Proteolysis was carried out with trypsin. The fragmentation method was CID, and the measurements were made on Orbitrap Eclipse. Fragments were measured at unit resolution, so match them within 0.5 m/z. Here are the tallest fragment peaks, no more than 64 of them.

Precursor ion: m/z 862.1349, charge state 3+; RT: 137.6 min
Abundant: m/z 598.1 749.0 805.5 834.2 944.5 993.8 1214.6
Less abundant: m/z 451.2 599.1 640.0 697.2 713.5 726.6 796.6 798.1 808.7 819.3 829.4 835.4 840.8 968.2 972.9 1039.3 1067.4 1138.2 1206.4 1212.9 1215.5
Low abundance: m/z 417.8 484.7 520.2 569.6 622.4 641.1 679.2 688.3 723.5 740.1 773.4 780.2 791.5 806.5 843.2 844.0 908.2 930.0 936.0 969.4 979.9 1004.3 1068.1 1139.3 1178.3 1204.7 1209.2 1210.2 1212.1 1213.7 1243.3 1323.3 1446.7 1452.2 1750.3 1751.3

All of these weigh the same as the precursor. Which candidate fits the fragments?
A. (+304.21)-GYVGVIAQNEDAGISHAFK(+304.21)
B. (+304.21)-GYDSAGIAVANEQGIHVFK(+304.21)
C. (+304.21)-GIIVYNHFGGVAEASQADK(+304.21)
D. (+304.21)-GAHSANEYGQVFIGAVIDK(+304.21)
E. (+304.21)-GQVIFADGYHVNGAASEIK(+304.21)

B: (+304.21)-GYDSAGIAVANEQGIHVFK(+304.21). Ion types: b and y; matched: 7 for A, 25 for B, 3 for C, 4 for D and 5 for E.

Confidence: firm, 99%
Peak identities:
- y4²⁺, 417.8
- y1, 451.2
- b9²⁺, 569.6
- y2, 598.1
- y2 M+1, 599.1
- b3, 640.0
- b3 M+1, 641.1
- y9²⁺, 688.3
- y3, 697.2
- y10²⁺, 723.5
- b12²⁺, 726.6
- y11²⁺, 773.4
- b5-H2O, 780.2
- b5, 798.1
- y12²⁺, 808.7
- b14²⁺, 819.3
- y4, 834.2
- y4 M+1, 835.4
- b16²⁺, 944.5
- b7, 968.2
- b7 M+1, 969.4
- y16²⁺, 972.9
- b17²⁺, 993.8
- y6, 1004.3
- b8, 1039.3
- b18²⁺, 1067.4
- b9, 1138.2
- b9 M+1, 1139.3
- y10, 1446.7